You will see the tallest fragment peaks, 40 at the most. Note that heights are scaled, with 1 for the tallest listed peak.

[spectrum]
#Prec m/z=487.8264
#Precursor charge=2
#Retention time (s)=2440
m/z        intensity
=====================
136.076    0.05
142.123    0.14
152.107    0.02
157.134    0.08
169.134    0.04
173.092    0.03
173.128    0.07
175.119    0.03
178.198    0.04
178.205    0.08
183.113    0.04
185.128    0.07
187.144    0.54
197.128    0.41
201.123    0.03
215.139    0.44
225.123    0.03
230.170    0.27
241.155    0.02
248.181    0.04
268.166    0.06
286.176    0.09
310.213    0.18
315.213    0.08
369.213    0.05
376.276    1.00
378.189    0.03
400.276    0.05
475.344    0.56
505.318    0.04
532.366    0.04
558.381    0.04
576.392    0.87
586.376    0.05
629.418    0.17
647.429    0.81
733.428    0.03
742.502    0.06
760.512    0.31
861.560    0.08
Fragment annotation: 376.28: y1+; 475.34: y2+; 576.39: y3+; 647.43: y4+; 760.51: y5+; 861.56: y6+; 215.14: b2+; 558.38: y3-H2O+; 629.42: y4-H2O+; 315.21: y4-H2O++; 742.50: y5-H2O+; 197.13: b2-H2O+; 310.21: b3-H2O+; 187.14: a2+; 157.13: internal-LA-CO; 173.09: internal-AT; 173.13: internal-TV-CO; 183.11: internal-TV-H2O; 185.13: internal-LA; 201.12: internal-TV; 268.17: internal-TLA-H2O; 286.18: internal-TLA; 230.17: cleaved tag
Best candidate: ITLATVK[TMT6plex]
Chance of being right: 0.99
PTMs: a TMT 6/10/11-plex tag on K7 | Molecular formula: C42[13C]4H84N9[15N]O12 | Theoretical neutral mass: 973.6375 Da | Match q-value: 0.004 | Protein's organism: Mus musculus | Stretches of unproven order: none

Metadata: The sample was prepared from Mus musculus. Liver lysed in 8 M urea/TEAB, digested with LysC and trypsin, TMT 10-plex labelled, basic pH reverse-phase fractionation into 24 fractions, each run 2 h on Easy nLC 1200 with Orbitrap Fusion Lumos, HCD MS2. Conditions of this sample: run type: fraction series; material: liver; genotype: Hlcs floxed; time: 24 h fasted; tmt mix: eGFP-injected control and iCre-injected Hlcs liver knockout; fraction: 3. For digestion, trypsin was used. Instrument: Orbitrap Fusion Lumos; fragmentation: HCD.